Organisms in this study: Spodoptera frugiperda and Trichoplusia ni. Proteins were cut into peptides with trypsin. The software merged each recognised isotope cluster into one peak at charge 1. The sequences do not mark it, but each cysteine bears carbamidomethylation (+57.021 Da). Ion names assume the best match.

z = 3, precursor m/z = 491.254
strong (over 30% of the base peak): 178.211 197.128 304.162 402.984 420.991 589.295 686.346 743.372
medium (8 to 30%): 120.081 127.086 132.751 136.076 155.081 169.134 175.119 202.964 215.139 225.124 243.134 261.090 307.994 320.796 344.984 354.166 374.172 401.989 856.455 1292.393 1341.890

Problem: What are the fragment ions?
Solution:
mz,ion
743.37,y7
304.16,y2
686.35,y6
589.30,y5
197.13,int(PV)
354.17,b3-H2O
175.12,y1
215.14,a2
374.17,int(IEM)
856.46,y8
169.13,int(PV-CO)
243.13,b2
261.09,int(EM)
225.12,b2-H2O
155.08,int(GP)
127.09,int(GP-CO)

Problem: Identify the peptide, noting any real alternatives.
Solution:
- EIEMLLGPVADER (prob. 99%)

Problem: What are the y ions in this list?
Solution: y1, y2, y5, y6, y7 and y8.

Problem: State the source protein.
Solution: U5 small nuclear ribonucleoprotein 200 kDa helicase (LOC118278594, A0A9R0F426, Spodoptera frugiperda), residues 154 to 166 (shared; other genes: 1).

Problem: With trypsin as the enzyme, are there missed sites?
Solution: It has none.